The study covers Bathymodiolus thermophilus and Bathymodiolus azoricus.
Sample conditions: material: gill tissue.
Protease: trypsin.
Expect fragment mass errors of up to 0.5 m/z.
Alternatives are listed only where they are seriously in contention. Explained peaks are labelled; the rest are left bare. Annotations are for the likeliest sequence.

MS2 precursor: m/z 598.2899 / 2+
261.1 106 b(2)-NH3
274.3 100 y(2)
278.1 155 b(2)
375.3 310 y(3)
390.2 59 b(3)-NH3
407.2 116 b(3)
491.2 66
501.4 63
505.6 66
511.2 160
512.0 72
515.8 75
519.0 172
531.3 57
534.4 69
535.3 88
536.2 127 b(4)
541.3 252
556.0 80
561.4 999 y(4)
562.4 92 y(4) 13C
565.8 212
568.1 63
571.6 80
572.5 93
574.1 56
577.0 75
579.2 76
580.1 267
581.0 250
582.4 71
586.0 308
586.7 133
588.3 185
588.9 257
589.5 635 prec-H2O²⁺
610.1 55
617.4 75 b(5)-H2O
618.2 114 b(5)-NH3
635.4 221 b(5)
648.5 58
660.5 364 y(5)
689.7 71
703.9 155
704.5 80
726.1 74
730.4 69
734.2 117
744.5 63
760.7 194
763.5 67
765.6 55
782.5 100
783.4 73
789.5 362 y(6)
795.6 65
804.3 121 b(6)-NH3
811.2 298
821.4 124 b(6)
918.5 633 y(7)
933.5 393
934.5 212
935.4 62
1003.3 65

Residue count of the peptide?
It contains 9 residues.

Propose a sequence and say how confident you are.
YNEEVWTVR [0.99]

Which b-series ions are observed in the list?
b2, b3, b4, b5 and b6.